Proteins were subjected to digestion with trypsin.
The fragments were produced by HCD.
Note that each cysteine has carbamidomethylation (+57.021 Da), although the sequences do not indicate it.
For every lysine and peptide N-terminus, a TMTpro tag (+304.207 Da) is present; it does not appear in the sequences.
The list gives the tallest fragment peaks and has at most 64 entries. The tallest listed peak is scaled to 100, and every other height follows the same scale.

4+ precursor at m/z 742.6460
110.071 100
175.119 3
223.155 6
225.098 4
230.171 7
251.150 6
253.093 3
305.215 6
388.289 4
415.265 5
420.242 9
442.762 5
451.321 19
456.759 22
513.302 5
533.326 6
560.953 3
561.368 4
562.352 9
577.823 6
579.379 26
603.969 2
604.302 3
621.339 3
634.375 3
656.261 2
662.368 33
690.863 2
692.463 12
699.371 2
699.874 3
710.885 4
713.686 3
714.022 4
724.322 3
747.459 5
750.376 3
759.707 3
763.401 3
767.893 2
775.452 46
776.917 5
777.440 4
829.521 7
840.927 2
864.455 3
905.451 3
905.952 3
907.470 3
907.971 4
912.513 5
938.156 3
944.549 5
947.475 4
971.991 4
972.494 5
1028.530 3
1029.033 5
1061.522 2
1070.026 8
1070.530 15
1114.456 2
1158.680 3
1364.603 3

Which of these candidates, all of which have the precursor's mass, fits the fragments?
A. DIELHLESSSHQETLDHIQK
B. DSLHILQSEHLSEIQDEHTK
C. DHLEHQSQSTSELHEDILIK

It is A, DIELHLESSSHQETLDHIQK.

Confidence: 0.99
Peak annotations: 451.321: y1; 579.379: y2; 692.463: y3; 829.521: y4; 415.265: y4(2+); 944.549: y5; 1158.680: y7; 776.917: y10(2+); 907.470: y13(2+); 971.991: y14(2+); 1028.530: y15(2+); 420.242: b1; 533.326: b2; 662.368: b3; 775.452: b4; 912.513: b5; 456.759: b5(2+); 513.302: b6(2+); 577.823: b7(2+); 621.339: b8(2+); 840.927: b12(2+); 560.953: b12(3+); 905.451: b13(2+); 603.969: b13(3+); 1070.026: b16(2+); 713.686: b16(3+); 561.368: y2-18; 562.352: y2-17; 699.371: b10-18(2+); 767.893: b11-18(2+); 1061.522: b16-17(2+); 634.375: a3; 747.459: a4; 223.155: int(LH-28); 225.098: int(SH); 251.150: int(LH); 253.093: int(DH); 110.071: H immonium; 305.215: intact tag; 604.302: b13(3+) iso1; 699.874: b10-18(2+) iso1; 714.022: b16(3+) iso1; 905.952: b13(2+) iso1; 907.971: y13(2+) iso1; 972.494: y14(2+) iso1; 1029.033: y15(2+) iso1; 1070.530: b16(2+) iso1